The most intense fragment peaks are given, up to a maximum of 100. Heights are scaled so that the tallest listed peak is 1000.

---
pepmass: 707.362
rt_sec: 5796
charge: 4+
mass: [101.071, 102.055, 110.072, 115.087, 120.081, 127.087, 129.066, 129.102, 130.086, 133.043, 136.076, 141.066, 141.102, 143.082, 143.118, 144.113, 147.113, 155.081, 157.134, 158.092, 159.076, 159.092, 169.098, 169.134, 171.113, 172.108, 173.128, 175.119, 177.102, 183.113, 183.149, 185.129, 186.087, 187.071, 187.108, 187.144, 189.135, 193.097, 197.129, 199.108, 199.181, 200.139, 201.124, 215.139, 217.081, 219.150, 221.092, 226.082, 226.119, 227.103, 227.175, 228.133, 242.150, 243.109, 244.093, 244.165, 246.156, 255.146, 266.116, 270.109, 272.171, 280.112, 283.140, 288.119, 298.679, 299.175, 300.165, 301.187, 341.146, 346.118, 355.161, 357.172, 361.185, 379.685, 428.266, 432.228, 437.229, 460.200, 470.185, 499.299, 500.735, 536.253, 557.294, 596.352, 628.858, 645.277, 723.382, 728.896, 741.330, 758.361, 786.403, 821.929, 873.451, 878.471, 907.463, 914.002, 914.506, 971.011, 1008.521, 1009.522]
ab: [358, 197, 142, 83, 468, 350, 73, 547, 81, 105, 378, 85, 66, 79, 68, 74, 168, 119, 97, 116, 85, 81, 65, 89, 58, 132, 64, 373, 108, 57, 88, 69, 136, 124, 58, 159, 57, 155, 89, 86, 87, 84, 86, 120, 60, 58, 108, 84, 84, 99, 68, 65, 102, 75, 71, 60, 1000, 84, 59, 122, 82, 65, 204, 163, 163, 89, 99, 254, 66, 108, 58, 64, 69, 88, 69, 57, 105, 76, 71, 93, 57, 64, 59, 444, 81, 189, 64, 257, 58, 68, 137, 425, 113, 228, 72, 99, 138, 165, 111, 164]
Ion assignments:
imm. Q: 101.07
imm. E: 102.06
imm. C(cam): 133.04
a1: 144.11
y1-NH3: 158.09
b1: 172.11
y1: 175.12
y2: 246.16
a2: 272.17
b2-NH3: 283.14
b2: 300.17
C(cam)AN internal: 346.12
y3: 361.19
b6²⁺: 379.69
b3: 460.20
b8²⁺: 500.74
b9²⁺: 536.25
y11²⁺: 628.86
b5: 645.28
y13²⁺: 728.90
b6-NH3: 741.33
b6: 758.36
y14²⁺: 786.40
y15²⁺: 821.93
y16²⁺: 878.47
y18²⁺: 971.01
Candidates:
1) (carb)-KQC(cam)ANLQNAIADAEQRGELALKDAR	0.99
Mods: carbamylation on the N-terminus and carbamidomethylation on C3
Monoisotopic mass: 2825.4202 Da
Share of listed intensity explained: 36%
From protein: Keratin, type II cytoskeletal 5 (KRT5, P13647)
Location: 405-429
Observed mass: 2825.419 Da
Residues the ladder does not order: A4-N5, A13-E14, Q15-K22

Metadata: Taxonomy: Homo sapiens. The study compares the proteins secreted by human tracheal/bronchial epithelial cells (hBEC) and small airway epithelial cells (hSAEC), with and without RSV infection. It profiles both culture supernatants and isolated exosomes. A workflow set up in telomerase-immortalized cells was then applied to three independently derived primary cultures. The protein sample was treated with trypsin for digestion. MS2 fragmentation method: HCD.